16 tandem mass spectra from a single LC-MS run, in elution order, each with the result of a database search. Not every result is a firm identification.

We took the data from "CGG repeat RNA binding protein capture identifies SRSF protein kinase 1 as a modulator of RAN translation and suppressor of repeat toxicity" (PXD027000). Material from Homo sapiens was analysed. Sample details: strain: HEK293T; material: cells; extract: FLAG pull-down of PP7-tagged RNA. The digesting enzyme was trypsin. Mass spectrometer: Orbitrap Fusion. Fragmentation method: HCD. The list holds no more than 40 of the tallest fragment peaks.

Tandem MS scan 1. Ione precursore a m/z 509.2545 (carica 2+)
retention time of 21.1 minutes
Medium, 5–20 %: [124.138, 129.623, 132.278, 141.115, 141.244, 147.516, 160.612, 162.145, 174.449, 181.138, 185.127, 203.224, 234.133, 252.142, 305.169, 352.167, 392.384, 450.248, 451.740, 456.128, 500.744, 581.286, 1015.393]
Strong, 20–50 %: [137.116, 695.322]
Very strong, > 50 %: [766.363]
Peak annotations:
m/z 185.127: y(1) +R(+10)
m/z 450.248: y(3) +QH
m/z 581.286: y(4) +M
m/z 695.322: y(5) +N
m/z 766.363: y(6) +A
m/z 451.740: y(7)^2 +K(+8)
m/z 252.142: b(2) +DK(+8)
m/z 234.133: b(2)-H2O
m/z 305.169: b(3)-H2O
m/z 500.744: p-NH3^2
Best hit: DK(+8)ANMQHR(+10)
Match probability: 0.99

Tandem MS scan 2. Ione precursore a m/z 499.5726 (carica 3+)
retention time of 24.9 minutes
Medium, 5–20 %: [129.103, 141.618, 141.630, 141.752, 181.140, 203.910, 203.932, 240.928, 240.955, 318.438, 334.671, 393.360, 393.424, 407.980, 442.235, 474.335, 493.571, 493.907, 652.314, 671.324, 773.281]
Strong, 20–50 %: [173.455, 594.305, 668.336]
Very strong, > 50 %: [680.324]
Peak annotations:
m/z 181.140: y(1) +R(+6)
m/z 442.235: y(4) +SSS
m/z 668.336: y(6) +PE
m/z 334.671: y(6)^2
m/z 594.305: y(10)^2
m/z 680.324: y(12)^2 +GD
m/z 671.324: y(12)-H2O^2
m/z 493.571: p-H2O^3
m/z 493.907: p-NH3^3
Best hit: HGDGYR(+6)HPESSSR(+6)
Match probability: 0.80
Runners-up: anything else (0.20)

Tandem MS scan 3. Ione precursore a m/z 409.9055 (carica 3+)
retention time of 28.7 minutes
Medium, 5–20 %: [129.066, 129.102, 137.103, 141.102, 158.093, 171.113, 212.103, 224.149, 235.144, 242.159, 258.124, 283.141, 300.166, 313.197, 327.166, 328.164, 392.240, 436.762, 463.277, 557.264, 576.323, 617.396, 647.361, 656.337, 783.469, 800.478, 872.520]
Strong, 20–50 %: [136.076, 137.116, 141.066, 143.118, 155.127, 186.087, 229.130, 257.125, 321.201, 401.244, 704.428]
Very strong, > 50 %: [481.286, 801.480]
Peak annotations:
m/z 155.127: y(1) +K(+8)
m/z 313.197: y(3) +SA
m/z 481.286: y(5) +PA
m/z 617.396: y(6) +K(+8)
m/z 704.428: y(7) +S
m/z 801.480: y(8) +P
m/z 401.244: y(8)^2
m/z 872.520: y(9) +A
m/z 436.762: y(9)^2
m/z 171.113: b(2) +VA
m/z 137.116: y(1)-H2O
m/z 463.277: y(5)-H2O
m/z 783.469: y(8)-H2O
m/z 392.240: y(8)-H2O^2
m/z 143.118: a(2)
m/z 129.066: AG internal
m/z 186.087: AGG internal
m/z 224.149: SK(+8) internal
m/z 257.125: AGGA internal
m/z 321.201: PSK(+8) internal
m/z 327.166: AAPS internal
m/z 576.323: PSK(+8)PAS internal
Best hit: VAGGAAPSK(+8)PASAK(+8)
Match probability: 0.98

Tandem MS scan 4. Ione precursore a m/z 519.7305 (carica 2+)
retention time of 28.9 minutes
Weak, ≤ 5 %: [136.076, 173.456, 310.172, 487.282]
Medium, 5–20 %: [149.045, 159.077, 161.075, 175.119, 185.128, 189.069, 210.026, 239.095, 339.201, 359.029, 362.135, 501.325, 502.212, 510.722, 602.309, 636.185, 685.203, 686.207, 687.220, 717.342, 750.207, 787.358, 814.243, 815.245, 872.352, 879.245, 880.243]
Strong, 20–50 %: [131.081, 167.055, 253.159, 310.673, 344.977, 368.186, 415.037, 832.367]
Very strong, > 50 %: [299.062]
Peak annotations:
m/z 185.128: y(1) +R(+10)
m/z 339.201: y(3) +GP
m/z 253.159: y(4)^2 +R(+10)
m/z 310.673: y(5)^2 +D
m/z 368.186: y(6)^2 +D
m/z 189.069: b(2) +GM
m/z 161.075: a(2)
m/z 510.722: p-H2O^2
Best hit: GMDDDR(+10)GPR(+10)
Match probability: 0.99

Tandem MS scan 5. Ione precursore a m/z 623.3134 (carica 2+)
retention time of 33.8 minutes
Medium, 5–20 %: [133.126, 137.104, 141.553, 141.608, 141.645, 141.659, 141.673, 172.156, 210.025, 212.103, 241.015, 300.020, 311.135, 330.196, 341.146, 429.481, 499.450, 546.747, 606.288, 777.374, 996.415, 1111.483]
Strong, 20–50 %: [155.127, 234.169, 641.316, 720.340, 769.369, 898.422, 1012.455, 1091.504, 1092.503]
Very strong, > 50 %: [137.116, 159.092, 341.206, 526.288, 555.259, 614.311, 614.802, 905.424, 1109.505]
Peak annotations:
m/z 155.127: y(1) +K(+8)
m/z 341.206: y(2) +W
m/z 526.288: y(4) +GQ
m/z 641.316: y(5) +D
m/z 769.369: y(7) +GA
m/z 898.422: y(8) +E
m/z 1012.455: y(9) +N
m/z 1109.505: y(10) +P
m/z 555.259: y(10)^2
m/z 234.169: b(2) +K(+8)P
m/z 720.340: b(7)
m/z 777.374: b(8) +G
m/z 905.424: b(9) +Q
m/z 1091.504: b(10) +W
m/z 137.116: y(1)-H2O
m/z 1092.503: y(10)-NH3
m/z 546.747: y(10)-NH3^2
m/z 330.196: b(3)-H2O
m/z 614.311: p-H2O^2
m/z 614.802: p-NH3^2
m/z 212.103: PN internal
m/z 341.146: PNE internal
m/z 159.092: Imm-W
Best hit: K(+8)PNEGADGQWK(+8)
Match probability: 0.99

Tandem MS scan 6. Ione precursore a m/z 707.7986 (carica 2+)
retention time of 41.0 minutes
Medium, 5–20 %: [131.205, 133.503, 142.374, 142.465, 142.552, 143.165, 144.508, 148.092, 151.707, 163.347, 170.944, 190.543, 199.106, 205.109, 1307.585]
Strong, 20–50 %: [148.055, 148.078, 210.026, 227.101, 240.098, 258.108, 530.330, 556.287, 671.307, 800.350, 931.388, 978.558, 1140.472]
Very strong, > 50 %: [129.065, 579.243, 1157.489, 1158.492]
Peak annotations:
m/z 556.287: y(5)
m/z 671.307: y(6) +D
m/z 800.350: y(7) +E
m/z 931.388: y(8) +M
m/z 1157.489: y(10) +PE
m/z 579.243: y(10)^2
m/z 258.108: b(2) +EQ
m/z 240.098: b(2)-H2O
m/z 199.106: PE-CO internal
m/z 227.101: PE internal
m/z 1158.492: y(10) M+1
Best hit: EQPEMEDANSEK(+8)
Match probability: 0.90

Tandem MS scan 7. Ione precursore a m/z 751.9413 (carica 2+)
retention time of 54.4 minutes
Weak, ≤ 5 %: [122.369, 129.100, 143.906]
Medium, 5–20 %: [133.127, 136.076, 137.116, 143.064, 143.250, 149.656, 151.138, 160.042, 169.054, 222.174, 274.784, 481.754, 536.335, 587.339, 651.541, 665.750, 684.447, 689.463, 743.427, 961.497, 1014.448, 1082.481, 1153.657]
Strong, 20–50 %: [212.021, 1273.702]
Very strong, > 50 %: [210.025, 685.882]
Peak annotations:
m/z 151.138: y(1) +K(+4)
m/z 222.174: y(2) +A
m/z 536.335: y(5) +SVQ
m/z 1273.702: y(12)
m/z 685.882: y(13)^2 +P
m/z 1153.657: b(11)
m/z 133.127: y(1)-H2O
m/z 743.427: p-NH3^2
Best hit: K(+4)PPLLNNADSVQAK(+4)
Match probability: 0.90

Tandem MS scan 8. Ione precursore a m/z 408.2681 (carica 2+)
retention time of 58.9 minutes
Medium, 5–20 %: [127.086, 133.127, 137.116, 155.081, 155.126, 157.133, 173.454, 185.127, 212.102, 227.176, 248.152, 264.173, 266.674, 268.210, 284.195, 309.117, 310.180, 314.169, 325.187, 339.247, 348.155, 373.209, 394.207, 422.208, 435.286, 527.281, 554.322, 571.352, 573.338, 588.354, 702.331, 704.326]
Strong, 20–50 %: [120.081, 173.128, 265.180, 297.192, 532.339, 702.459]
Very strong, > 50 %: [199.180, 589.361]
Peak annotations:
m/z 265.180: y(2) +NK(+4)
m/z 435.286: y(4) +GL
m/z 532.339: y(5) +P
m/z 266.674: y(5)^2
m/z 589.361: y(6) +G
m/z 227.176: b(2) +IL
m/z 284.195: b(3) +G
m/z 133.127: y(1)-H2O
m/z 248.152: y(2)-NH3
m/z 199.180: a(2)
m/z 127.086: GP-CO internal
m/z 155.081: GP internal
m/z 212.102: GPG internal
m/z 325.187: LGPG internal
Best hit: ILGPGLNK(+4)
Match probability: 0.98

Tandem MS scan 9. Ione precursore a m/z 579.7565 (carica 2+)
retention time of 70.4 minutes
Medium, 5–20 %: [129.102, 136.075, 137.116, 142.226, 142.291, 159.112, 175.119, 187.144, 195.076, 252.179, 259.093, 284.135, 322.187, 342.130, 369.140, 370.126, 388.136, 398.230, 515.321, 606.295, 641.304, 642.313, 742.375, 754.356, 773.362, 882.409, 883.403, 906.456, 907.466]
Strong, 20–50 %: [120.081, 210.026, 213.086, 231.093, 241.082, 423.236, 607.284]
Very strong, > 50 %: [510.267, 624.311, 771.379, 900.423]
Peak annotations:
m/z 175.119: y(1) +R
m/z 322.187: y(2) +F
m/z 423.236: y(3) +T
m/z 510.267: y(4) +S
m/z 624.311: y(5) +N
m/z 771.379: y(6) +F
m/z 900.423: y(7) +Q(deam)
m/z 259.093: b(2) +EE
m/z 388.136: b(3) +Q(deam)
m/z 606.295: y(5)-H2O
m/z 607.284: y(5)-NH3
m/z 754.356: y(6)-NH3
m/z 882.409: y(7)-H2O
m/z 883.403: y(7)-NH3
m/z 241.082: b(2)-H2O
m/z 370.126: b(3)-H2O
m/z 120.081: Imm-F
Best hit: EEQ(deam)FNSTFR
Match probability: 0.99

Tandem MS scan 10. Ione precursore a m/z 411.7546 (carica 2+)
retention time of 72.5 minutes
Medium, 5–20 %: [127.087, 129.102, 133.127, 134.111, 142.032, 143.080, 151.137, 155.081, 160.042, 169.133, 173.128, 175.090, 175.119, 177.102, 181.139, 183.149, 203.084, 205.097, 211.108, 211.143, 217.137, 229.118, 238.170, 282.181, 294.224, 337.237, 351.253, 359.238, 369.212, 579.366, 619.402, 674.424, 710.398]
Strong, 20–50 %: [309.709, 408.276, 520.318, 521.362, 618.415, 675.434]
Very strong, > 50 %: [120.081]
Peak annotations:
m/z 151.137: y(1) +K(+4)
m/z 337.237: y(3) +SV
m/z 408.276: y(4) +A
m/z 521.362: y(5) +L
m/z 618.415: y(6) +P
m/z 309.709: y(6)^2
m/z 675.434: y(7) +G
m/z 205.097: b(2) +FG
m/z 133.127: y(1)-H2O
m/z 134.111: y(1)-NH3
m/z 177.102: a(2)
m/z 127.087: GP-CO internal
m/z 155.081: GP internal
m/z 183.149: PL-CO internal
m/z 211.143: PL internal
m/z 282.181: PLA internal
m/z 369.212: PLAS internal
m/z 120.081: Imm-F
Best hit: FGPLASVK(+4)
Match probability: 0.99

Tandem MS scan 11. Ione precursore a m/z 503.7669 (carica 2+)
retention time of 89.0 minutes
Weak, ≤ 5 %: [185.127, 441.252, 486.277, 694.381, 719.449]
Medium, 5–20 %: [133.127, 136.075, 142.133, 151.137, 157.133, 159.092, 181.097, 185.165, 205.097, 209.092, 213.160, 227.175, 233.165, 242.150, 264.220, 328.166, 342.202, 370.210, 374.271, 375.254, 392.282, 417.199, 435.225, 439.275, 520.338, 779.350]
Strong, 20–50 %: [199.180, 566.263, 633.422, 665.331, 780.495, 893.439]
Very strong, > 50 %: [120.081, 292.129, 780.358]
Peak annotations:
m/z 185.127: y(1) +R(+10)
m/z 435.225: y(3) +YS
m/z 566.263: y(4) +M
m/z 665.331: y(5) +V
m/z 780.358: y(6) +D
m/z 893.439: y(7) +L
m/z 227.175: b(2) +IL
m/z 342.202: b(3) +D
m/z 199.180: a(2)
m/z 136.075: Imm-Y
Best hit: ILDVMYSR(+10)
Match probability: 0.99

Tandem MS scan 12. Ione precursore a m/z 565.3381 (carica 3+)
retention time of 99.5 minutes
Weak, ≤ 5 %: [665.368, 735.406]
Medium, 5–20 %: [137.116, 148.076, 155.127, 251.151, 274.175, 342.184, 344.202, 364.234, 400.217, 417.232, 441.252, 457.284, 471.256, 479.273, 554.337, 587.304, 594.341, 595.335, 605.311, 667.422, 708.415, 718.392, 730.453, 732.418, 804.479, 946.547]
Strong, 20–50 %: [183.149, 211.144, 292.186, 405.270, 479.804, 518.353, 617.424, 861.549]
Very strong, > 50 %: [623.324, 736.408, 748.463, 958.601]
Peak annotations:
m/z 155.127: y(1) +K(+8)
m/z 292.186: y(2) +H
m/z 405.270: y(3) +I
m/z 518.353: y(4) +I
m/z 617.424: y(5) +V
m/z 748.463: y(6) +M
m/z 861.549: y(7) +L
m/z 958.601: y(8) +P
m/z 479.804: y(8)^2
m/z 479.273: b(5)
m/z 623.324: b(7) +SG
m/z 736.408: b(8) +L
m/z 417.232: b(9)^2 +P
m/z 946.547: b(10) +L
m/z 137.116: y(1)-H2O
m/z 274.175: y(2)-H2O
m/z 605.311: b(7)-H2O
m/z 718.392: b(8)-H2O
m/z 708.415: a(8)
m/z 183.149: LP-CO internal
m/z 211.144: LP internal
m/z 251.151: IH internal
m/z 342.184: PLM internal
m/z 344.202: LMV internal
m/z 364.234: IIH internal
m/z 441.252: PLMV internal
m/z 457.284: LMVI internal
m/z 554.337: PLMVI internal
m/z 667.422: PLMVII internal
Best hit: K(+8)EAAASGLPLMVIIHK(+8)
Match probability: 0.99

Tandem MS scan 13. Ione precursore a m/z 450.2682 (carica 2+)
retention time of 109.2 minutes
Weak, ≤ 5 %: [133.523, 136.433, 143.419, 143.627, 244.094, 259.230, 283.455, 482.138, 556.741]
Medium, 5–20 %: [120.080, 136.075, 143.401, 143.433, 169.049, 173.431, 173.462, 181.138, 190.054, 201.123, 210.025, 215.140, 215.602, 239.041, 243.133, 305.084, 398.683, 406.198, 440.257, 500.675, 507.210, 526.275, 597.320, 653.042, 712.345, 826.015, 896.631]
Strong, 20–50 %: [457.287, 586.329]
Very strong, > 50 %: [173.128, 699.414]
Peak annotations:
m/z 181.138: y(1) +R(+6)
m/z 457.287: y(3) +YL
m/z 586.329: y(4) +E
m/z 699.414: y(5) +L
m/z 201.123: b(2) +SI
m/z 440.257: y(3)-NH3
m/z 173.128: a(2)
m/z 215.140: LE-CO internal
m/z 243.133: LE internal
m/z 406.198: LEY internal
m/z 136.075: Imm-Y
Best hit: SILEYLR(+6)
Match probability: 0.95

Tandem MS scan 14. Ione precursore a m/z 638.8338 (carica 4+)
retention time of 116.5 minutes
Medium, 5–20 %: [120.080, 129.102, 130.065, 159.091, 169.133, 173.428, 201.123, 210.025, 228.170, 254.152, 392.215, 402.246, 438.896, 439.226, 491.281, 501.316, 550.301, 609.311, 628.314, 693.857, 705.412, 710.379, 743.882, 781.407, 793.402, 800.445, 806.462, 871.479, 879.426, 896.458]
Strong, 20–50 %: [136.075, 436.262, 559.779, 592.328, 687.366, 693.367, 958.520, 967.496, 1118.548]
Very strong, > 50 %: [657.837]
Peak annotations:
m/z 436.262: y(4)
m/z 550.301: y(5) +N
m/z 687.366: y(6) +H
m/z 800.445: y(7) +I
m/z 871.479: y(8) +A
m/z 958.520: y(9) +S
m/z 1118.548: y(10) +C(cam)
m/z 559.779: y(10)^2
m/z 609.311: y(11)^2 +V
m/z 657.837: y(12)^2 +P
m/z 438.896: y(12)^3
m/z 693.367: y(13)^2 +A
m/z 743.882: y(14)^2 +T
m/z 793.402: y(15)^2 +V
m/z 710.379: b(5)
m/z 896.458: b(6) +W
m/z 967.496: b(7) +A
m/z 392.215: y(7)-NH3^2
m/z 879.426: b(6)-NH3
m/z 201.123: VT internal
m/z 628.314: PVC(cam)SAI internal
m/z 136.075: Imm-Y
m/z 159.091: Imm-W
m/z 439.226: y(12)^3 M+1
Best hit: K(+4)VWYEWAVTAPVC(cam)SAIHNPTGR(+6)
Match probability: 0.99

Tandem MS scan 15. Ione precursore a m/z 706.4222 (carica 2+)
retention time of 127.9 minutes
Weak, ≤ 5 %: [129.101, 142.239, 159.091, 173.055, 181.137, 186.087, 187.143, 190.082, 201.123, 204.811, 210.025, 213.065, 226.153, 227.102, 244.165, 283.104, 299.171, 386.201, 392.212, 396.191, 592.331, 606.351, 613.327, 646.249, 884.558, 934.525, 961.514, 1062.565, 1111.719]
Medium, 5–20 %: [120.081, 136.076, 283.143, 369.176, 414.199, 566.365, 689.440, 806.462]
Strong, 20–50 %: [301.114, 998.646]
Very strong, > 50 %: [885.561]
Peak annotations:
m/z 181.137: y(1) +R(+6)
m/z 689.440: y(6)
m/z 885.561: y(8) +PV
m/z 998.646: y(9) +L
m/z 1111.719: y(10) +I
m/z 173.055: b(2) +DG
m/z 301.114: b(3) +Q
m/z 414.199: b(4) +I
m/z 283.104: b(3)-H2O
m/z 396.191: b(4)-H2O
m/z 386.201: a(4)
m/z 186.087: GQ internal
m/z 299.171: GQI internal
Best hit: DGQILPVPNVVVR(+6)
Match probability: 0.99

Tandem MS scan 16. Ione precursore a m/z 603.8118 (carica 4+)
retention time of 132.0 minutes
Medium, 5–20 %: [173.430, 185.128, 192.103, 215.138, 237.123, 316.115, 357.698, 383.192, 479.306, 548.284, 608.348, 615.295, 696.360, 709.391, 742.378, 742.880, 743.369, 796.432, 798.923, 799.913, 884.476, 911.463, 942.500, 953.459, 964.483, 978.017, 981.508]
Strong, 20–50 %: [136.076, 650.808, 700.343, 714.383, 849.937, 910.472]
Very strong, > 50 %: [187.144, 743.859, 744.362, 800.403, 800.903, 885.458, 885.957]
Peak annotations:
m/z 185.128: y(1) +R(+10)
m/z 548.284: y(4) +HPE
m/z 714.383: y(5) +R(+10)
m/z 357.698: y(5)^2
m/z 615.295: y(10)^2
m/z 650.808: y(11)^2 +A
m/z 700.343: y(12)^2 +V
m/z 743.859: y(13)^2 +S
m/z 800.403: y(14)^2 +L
m/z 849.937: y(15)^2 +V
m/z 885.458: y(16)^2 +A
m/z 215.138: b(2) +TI
m/z 743.369: b(21)^3
m/z 696.360: b(7)-H2O
m/z 187.144: a(2)
m/z 316.115: EDA internal
m/z 744.362: y(13)^2 M+1
m/z 800.903: y(14)^2 M+1
m/z 885.957: y(16)^2 M+1
Best hit: TIEDAIAVLSVAEEAADR(+10)HPER(+10)
Match probability: 0.99